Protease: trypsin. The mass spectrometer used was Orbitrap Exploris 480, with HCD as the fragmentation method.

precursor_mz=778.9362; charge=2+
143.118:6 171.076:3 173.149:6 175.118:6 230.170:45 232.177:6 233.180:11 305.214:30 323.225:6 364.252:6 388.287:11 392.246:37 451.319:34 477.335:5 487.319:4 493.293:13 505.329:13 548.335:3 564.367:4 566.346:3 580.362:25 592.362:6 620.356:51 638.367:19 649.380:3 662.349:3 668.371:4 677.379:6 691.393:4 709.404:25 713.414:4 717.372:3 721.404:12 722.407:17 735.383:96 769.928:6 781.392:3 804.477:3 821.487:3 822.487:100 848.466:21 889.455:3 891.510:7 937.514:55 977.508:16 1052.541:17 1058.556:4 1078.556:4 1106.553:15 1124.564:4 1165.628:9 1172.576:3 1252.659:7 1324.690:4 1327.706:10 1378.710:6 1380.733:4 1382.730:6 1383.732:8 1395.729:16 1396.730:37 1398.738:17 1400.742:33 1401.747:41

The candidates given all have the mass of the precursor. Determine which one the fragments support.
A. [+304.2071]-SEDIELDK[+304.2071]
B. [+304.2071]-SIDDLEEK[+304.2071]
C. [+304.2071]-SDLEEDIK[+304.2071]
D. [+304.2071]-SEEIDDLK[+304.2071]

B = [+304.2071]-SIDDLEEK[+304.2071].

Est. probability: 99%
Assigned peaks: whole tag at 305.21, a1 at 364.25, b1 at 392.25, y1 at 451.32, a2 at 477.34, b2-18 at 487.32, b2 at 505.33, y2 at 580.36, a3 at 592.36, b3 at 620.36, y3-18 at 691.39, y3 at 709.40, b4-18 at 717.37, b4 at 735.38, parent-18(2+) at 769.93, y4-18 at 804.48, y4 at 822.49, b5 at 848.47, y5 at 937.51, b6 at 977.51, y6 at 1052.54, a7 at 1078.56, b7 at 1106.55, y7 at 1165.63